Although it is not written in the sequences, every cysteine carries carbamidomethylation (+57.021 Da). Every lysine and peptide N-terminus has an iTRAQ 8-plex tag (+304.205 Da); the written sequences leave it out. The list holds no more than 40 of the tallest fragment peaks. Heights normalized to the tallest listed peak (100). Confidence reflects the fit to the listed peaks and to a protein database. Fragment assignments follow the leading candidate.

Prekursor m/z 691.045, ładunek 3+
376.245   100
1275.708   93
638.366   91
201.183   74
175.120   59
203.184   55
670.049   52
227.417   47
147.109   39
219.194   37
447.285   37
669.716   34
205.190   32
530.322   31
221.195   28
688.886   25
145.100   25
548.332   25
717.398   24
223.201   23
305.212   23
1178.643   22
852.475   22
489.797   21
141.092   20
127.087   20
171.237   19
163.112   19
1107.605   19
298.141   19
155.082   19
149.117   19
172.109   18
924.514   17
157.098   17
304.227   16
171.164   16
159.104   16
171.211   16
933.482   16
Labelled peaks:
* 175.120 = y1 +R
* 489.797 = y5^2+
* 1275.708 = y8 +PAE
* 638.366 = y8^2+
* 688.886 = y9^2+ +T
* 376.245 = b1 +A
* 447.285 = b2 +A
* 548.332 = b3 +T
* 530.322 = b3-18
* 669.716 = precursor-64^3+
* 298.141 = int(PAE)
* 305.212 = intact tag
* 670.049 = precursor-64^3+ 13C
Assignment: AATM(+15.99)TPAEEELKR, probability 99%
Modified residues: oxidation on M4 | Molecular formula: C74[13C]14H151N23[15N]2O29S | Calculated mass: 2070.1241 Da | Backbone bonds with an ion: 7 of 12 | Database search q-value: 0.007 | Order not shown by the fragments: P6-E8, E9-K12

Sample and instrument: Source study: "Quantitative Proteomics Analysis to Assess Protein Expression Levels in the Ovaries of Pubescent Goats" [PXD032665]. Derived from Capra hircus. Experimental condition: strain: Anhui white goat; material: ovary; itraq mix: prepubertal and pubertal ovaries. Enzyme used for proteolysis: trypsin. Which instrument? Q Exactive HF.